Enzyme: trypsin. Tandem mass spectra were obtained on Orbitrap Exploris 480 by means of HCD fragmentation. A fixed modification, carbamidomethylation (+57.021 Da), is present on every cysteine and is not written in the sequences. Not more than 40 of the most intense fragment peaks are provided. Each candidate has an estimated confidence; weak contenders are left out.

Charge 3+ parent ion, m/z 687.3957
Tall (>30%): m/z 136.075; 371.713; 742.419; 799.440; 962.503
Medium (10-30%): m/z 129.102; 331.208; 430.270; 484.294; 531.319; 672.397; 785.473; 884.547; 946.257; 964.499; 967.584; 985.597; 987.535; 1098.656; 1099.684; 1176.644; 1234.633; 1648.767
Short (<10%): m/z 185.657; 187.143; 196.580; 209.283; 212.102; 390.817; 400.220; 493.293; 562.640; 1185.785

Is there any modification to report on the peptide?
No modification to report.

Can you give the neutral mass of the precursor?
Result 2059.165 Da; calc: (m/z − 1.00728) × 3.

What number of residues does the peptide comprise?
Residue count: 19.

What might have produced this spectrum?
IKLTDTLVTLYGPNTVVGR
Match confidence: very strong

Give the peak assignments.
{"imm(Y)": 136.075, "int(PN)": 212.102, "y3": 331.208, "y7^2": 371.713, "y8^2": 400.220, "y4": 430.270, "b9-18^2": 484.294, "b9^2": 493.293, "y5": 531.319, "b6": 672.397, "y7": 742.419, "b7": 785.473, "y8": 799.440, "b8": 884.547, "y9": 962.503, "b9-18": 967.584, "b9": 985.597, "b10": 1098.656, "y11": 1176.644}

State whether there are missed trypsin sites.
Cleavage was missed after K2, for a total of 1.

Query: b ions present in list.
b6, b7, b8, b9 and b10.

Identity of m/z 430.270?
m/z 430.270 is assigned as y4, that is, the last 4 residues (VVGR), charge 1+.